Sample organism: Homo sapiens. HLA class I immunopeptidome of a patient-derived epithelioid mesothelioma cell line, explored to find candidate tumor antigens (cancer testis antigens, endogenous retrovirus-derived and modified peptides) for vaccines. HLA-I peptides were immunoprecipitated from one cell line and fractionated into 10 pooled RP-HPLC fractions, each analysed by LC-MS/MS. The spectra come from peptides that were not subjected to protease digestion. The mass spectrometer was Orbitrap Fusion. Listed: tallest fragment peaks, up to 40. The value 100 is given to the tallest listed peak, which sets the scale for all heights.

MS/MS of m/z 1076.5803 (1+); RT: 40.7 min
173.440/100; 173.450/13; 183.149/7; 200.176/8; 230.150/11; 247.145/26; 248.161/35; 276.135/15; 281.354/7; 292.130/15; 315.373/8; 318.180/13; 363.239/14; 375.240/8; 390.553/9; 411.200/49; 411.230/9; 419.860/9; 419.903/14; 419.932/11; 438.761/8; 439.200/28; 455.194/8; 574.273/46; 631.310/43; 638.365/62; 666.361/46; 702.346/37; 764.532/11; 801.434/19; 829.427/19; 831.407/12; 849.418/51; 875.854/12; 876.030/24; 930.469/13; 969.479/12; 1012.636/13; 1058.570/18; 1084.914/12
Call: KVFAGYYTK
Match confidence: very high, 98%
Calculated monoisotopic mass: 1075.5702 Da; Error: +2.6 ppm; Backbone bonds with an ion: 6 of 8; Taxon: Homo sapiens; Neutral mass: 1075.573 Da; Residues the ladder does not order: K1-V2, G5-Y6
Identified fragments:
m/z 248.16: y2
m/z 411.23: y3
m/z 631.31: y5
m/z 702.35: y6
m/z 849.42: y7
m/z 375.24: b3
m/z 666.36: b6
m/z 829.43: b7
m/z 930.47: b8
m/z 230.15: y2-H2O
m/z 831.41: y7-H2O
m/z 200.18: a2
m/z 638.37: a6
m/z 801.43: a7
m/z 1058.57: parent-H2O
m/z 276.14: FAG internal
m/z 292.13: AGY internal
m/z 318.18: VFA internal
m/z 439.20: FAGY internal
m/z 455.19: AGYY internal